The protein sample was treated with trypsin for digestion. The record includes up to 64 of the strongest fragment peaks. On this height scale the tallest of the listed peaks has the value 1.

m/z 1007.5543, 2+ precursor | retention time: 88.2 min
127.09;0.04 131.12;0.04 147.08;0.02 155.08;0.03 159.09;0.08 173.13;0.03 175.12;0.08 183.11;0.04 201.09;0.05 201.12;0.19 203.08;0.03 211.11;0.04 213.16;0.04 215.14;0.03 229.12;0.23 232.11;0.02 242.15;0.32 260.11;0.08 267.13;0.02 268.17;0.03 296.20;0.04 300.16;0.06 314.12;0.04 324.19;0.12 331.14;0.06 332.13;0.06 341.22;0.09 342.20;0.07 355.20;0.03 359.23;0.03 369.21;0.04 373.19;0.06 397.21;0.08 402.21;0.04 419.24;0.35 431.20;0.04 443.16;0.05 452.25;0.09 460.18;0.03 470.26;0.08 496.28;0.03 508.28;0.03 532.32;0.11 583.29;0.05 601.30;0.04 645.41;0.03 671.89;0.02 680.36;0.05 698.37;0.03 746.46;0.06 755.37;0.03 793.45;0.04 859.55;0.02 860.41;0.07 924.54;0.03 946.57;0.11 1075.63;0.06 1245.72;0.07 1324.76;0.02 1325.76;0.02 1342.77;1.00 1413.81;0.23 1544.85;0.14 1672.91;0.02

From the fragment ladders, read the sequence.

The neutral mass calculated from the precursor m/z 1007.5543 and charge 2+ is 2013.094 Da.

Starting from water plus a proton (19.018), the y series reads from the C-terminus:
y1 175.12: +156.10 = R
y3 419.24: +244.12 = a gap consistent with F + P, or L/I + M
y4 532.32: +113.08 = L/I
y5 645.41: +113.09 = L/I
y6 746.46: +101.05 = T
y7 859.55: +113.09 = L/I
y8 946.57: +87.02 = S
y? 1245.72: +299.15 = a gap consistent with L/I + W
y? 1342.77: +97.05 = P
y? 1413.81: +71.04 = A
y? 1544.85: +131.04 = M
y? 1672.91: +128.06 = Q
Subtracting the last y ion from MH+: 341.19 = an unassigned stretch

b series, read from the N-terminus, starting from a proton (1.007):
b2 229.12: +228.11 = a gap consistent with D + L/I, or E + V, or M + P
b3 342.20: +113.08 = L/I
b4 470.26: +128.06 = Q
b5 601.30: +131.04 = M

So far the sequence reads <gap 228.11>LQMAP<gap 299.15>SLTLL<gap 244.12>R, with masses in place of the unread parts. Leu and Ile weigh the same, so both are written L.

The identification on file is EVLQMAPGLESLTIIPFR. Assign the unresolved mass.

- EV: calculated 228.111, observed 228.11
- GLE: calculated 299.148, observed 299.15
- PF: calculated 244.121, observed 244.12
The whole peptide comes to 2013.097 Da, against 2013.094 measured.

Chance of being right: 0.99
Labelled peaks:
ion	m/z
y1	175.12
y3	419.24
y4	532.32
y5	645.41
y6	746.46
y7	859.55
y8	946.57
y11	1245.72
y12	1342.77
y12 2+	671.89
y13	1413.81
y14	1544.85
y15	1672.91
b2	229.12
b3	342.20
b4	470.26
b5	601.30
y3-NH3	402.21
y12-H2O	1324.76
b2-H2O	211.11
b3-H2O	324.19
b4-H2O	452.25
b5-H2O	583.29
a2	201.12
int. PG-CO	127.09
int. PG	155.08
int. MA	203.08
int. VL	213.16
int. LT	215.14
int. QM-CO	232.11
int. LQ	242.15
int. QM	260.11
int. PGL	268.17
int. GLE	300.16
int. QMA	331.14
int. VLQ	341.22
int. LQM	373.19
int. PGLE	397.21
y12-H2O isotope	1325.76